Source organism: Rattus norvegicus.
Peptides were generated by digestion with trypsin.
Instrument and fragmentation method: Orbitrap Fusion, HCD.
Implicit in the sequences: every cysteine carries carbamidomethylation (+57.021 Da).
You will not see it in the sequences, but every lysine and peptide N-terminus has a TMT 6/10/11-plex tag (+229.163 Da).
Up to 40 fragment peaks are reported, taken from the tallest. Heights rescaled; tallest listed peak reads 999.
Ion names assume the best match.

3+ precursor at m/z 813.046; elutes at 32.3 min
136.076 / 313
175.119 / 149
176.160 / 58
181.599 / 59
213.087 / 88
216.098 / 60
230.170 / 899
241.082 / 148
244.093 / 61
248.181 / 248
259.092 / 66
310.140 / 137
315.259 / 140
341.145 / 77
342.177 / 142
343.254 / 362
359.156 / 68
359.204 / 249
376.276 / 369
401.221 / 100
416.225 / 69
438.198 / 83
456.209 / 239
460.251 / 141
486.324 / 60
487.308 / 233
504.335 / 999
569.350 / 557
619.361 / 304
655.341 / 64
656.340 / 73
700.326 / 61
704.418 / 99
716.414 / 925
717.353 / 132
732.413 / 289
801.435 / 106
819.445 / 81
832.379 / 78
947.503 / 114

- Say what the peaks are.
  y1+ = 175.12, y3+ = 359.20, y4+ = 460.25, y6+ = 717.35, y7+ = 832.38, b1+ = 343.25, b3+ = 569.35, b4+ = 732.41, b5+ = 819.45, b6+ = 947.50, y3-NH3+ = 342.18, y6-NH3+ = 700.33, b5-H2O+ = 801.44, a1+ = 315.26, a4+ = 704.42, int(QET-H2O) = 341.15, int(QET) = 359.16, int(QETP) = 456.21, immonium Y = 136.08, whole tag = 230.17

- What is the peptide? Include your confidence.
  LPEYSQAAEEEEDQETPSR, 0.99

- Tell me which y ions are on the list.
  y1, y3, y4, y6 and y7.

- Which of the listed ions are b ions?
  b1, b3, b4, b5 and b6.

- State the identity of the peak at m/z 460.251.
  It is y4+ at m/z 460.251: the last 4 residues (TPSR), charge 1+.